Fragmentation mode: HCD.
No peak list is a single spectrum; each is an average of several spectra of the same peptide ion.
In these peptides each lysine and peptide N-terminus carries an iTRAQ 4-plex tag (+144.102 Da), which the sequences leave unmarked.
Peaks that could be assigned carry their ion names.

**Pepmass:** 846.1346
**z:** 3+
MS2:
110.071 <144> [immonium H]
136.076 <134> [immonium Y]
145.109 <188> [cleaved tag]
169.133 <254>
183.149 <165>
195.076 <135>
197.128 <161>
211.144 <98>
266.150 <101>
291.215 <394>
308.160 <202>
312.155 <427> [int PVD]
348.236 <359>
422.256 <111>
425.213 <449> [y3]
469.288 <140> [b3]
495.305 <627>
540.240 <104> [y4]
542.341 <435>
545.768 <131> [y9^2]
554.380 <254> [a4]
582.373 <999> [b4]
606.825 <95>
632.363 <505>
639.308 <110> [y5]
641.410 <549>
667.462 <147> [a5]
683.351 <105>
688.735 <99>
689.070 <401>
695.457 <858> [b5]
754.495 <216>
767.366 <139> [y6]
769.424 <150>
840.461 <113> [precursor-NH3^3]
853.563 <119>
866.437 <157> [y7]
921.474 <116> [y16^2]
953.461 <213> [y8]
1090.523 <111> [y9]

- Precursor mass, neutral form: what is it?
  Taking the proton mass 1.00728 off the m/z and then multiplying by 3 gives 2535.382 Da.

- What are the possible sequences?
  INPLIPVDLVIDHSVQVDYSR
Reliability: very strong, 99%
Also possible: none in contention